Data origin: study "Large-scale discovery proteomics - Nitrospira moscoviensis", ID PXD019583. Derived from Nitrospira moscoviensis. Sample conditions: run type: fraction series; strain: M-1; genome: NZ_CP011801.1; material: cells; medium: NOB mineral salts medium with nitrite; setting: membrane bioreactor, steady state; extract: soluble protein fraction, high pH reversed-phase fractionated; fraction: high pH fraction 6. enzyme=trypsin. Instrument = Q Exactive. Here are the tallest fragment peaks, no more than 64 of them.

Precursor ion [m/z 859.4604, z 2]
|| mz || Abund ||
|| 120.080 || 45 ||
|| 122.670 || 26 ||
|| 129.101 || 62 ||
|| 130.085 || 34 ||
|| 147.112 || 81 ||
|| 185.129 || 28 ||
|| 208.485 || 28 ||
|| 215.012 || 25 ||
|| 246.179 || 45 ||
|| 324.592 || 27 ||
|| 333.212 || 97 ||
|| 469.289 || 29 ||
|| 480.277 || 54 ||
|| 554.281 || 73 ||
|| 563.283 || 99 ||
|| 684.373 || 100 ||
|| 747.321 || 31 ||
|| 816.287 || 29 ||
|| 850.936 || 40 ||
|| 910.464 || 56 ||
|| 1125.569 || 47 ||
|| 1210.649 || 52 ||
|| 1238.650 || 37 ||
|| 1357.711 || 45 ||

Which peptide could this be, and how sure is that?
RQAITNPENTIFSVK [0.99]

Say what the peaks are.
120.08 (Imm-F) | 129.10 (y1-H2O) | 130.09 (y1-NH3) | 147.11 (y1) | 185.13 (AI internal) | 246.18 (y2) | 333.21 (y3) | 469.29 (b4) | 480.28 (y4) | 554.28 (b10-H2O^2+) | 563.28 (b10^2+) | 684.37 (b6) | 850.94 (parent-NH3^2+) | 910.46 (b8) | 1125.57 (b10) | 1210.65 (a11) | 1238.65 (b11)

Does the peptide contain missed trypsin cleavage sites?
1, on the C-terminal side of R1.

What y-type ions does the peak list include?
y1, y2, y3 and y4.

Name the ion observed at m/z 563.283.
The identity of the m/z 563.283 peak is b10^2+: the first 10 residues (RQAITNPENT), charge 2+.